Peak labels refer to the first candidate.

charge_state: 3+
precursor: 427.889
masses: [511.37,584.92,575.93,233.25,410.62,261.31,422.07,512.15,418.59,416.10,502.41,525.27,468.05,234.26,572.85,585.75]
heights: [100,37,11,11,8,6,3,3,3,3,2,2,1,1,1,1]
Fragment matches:
410.62 y6(2+)
511.37 y8(2+) +SD
584.92 y9(2+) +F
261.31 b2 +LF
502.41 y8-H2O(2+)
575.93 y9-H2O(2+)
233.25 a2
422.07 precursor-H2O(3+)
First choice: LFSDFFSYKK - 99%
Molecular formula: C64H88N12O16 | Intensity explained: 93% | Bond coverage: 3 of 9 | Organism: Bemisia tabaci | Stretches of unproven order: S3-D4, F5-K10

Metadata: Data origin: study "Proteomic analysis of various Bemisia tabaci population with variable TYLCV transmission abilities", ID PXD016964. The material is from Bemisia tabaci. Digested with trypsin. Run on LTQ Orbitrap Velos. Fragment m/z values are accurate only to about 0.5.